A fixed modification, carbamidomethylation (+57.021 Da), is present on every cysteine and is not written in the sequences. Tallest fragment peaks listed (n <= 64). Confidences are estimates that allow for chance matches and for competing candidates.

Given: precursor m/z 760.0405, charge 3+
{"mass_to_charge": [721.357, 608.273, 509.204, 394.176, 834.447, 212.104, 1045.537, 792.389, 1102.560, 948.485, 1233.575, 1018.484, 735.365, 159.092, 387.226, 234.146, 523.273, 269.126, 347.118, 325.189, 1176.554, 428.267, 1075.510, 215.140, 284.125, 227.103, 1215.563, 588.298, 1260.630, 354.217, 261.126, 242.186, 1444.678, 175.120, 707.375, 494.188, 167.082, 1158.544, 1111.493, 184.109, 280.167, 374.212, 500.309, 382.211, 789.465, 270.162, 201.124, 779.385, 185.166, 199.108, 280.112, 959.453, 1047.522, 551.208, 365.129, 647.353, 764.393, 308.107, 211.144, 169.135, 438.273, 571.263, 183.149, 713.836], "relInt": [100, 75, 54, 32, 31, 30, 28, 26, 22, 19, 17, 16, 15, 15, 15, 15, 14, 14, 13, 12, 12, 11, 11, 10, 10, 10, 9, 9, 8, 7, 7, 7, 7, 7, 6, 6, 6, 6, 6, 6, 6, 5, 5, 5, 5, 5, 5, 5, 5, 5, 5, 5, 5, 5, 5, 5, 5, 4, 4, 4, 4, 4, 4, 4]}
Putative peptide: KIWCFGPEGTGPNILVDCSK
How sure: 99%
Modifications: only the fixed ones
Elemental formula: C101H156N26O30S2
Theoretical neutral mass: 2277.0922 Da
Precursor error: +3.3 ppm
Share of listed intensity explained: 85%
Bond coverage: 16 of 19
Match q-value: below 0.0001
Neutral mass: 2277.100 Da
What each peak is: 234.15: y2, 394.18: y3, 509.20: y4, 608.27: y5, 721.36: y6, 834.45: y7, 948.49: y8, 1045.54: y9, 523.27: y9++, 1102.56: y10, 1260.63: y12, 242.19: b2, 428.27: b3, 588.30: b4, 735.37: b5, 792.39: b6, 1018.48: b8, 1075.51: b9, 1176.55: b10, 1233.58: b11, 1444.68: b13, 779.39: b14++, 1158.54: b10-H2O, 1215.56: b11-H2O, 713.84: b13-H2O++, 707.38: a5, 764.39: a6, 184.11: internal PN-CO, 199.11: internal PE-CO, 212.10: internal PN, 227.10: internal PE, 269.13: internal GPN, 280.11: internal CF-CO, 284.13: internal GPE, 308.11: internal CF, 325.19: internal PNI, 347.12: internal WC, 365.13: internal CFG, 382.21: internal GPNI, 438.27: internal PNIL, 494.19: internal WCF, 551.21: internal WCFG, 159.09: Imm-W

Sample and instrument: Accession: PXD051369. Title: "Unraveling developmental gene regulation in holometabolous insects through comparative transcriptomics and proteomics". Taxonomy: Bombyx mori. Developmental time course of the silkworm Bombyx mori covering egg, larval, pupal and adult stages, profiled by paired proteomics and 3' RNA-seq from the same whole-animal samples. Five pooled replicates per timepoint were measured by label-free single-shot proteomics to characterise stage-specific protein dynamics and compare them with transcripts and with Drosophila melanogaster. Conditions of this sample: material: whole animal; time: pupa, day 3 post-pupation; stage: pupa. Protein digestion was performed with trypsin. Setup: Orbitrap Exploris 480, HCD.